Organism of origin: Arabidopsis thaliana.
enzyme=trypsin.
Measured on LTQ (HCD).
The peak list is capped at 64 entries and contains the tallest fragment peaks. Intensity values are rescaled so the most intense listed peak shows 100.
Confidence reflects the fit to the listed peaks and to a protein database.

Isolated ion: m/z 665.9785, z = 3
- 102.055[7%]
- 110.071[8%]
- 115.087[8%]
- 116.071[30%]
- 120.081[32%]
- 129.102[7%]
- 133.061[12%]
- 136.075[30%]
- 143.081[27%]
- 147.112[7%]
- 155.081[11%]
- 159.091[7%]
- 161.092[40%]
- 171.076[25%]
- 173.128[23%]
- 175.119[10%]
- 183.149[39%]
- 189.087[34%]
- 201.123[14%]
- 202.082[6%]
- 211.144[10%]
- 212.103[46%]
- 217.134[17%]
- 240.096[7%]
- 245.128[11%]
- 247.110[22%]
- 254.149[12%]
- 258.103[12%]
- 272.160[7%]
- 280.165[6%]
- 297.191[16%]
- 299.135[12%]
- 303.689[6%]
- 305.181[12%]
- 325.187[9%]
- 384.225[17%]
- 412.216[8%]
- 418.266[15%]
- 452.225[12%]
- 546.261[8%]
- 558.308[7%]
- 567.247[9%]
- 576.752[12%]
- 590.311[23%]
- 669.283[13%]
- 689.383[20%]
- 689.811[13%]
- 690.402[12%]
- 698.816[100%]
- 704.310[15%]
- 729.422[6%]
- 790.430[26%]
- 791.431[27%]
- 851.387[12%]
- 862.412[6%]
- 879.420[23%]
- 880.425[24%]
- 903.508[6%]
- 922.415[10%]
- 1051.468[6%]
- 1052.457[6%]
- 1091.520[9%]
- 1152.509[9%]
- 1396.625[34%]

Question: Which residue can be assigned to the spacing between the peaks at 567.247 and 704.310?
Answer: Subtraction gives 137.063, which matches the residue mass of histidine (H) (137.059).

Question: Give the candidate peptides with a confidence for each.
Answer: STSGGPIPFTEAFHDYNR - 99%

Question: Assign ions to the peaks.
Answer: y1 = 175.119, y3 = 452.225, y4 = 567.247, y5 = 704.310, y7 = 922.415, y9 = 1152.509, y9++ = 576.752, y11 = 1396.625, y11++ = 698.816, b2 = 189.087, y11-H2O++ = 689.811, b2-H2O = 171.076, a2 = 161.092, int. SGG = 202.082, int. GGP = 212.103, int. SGGP = 299.135, int. GGPI = 325.187, immonium E = 102.055, immonium H = 110.071, immonium F = 120.081, immonium Y = 136.075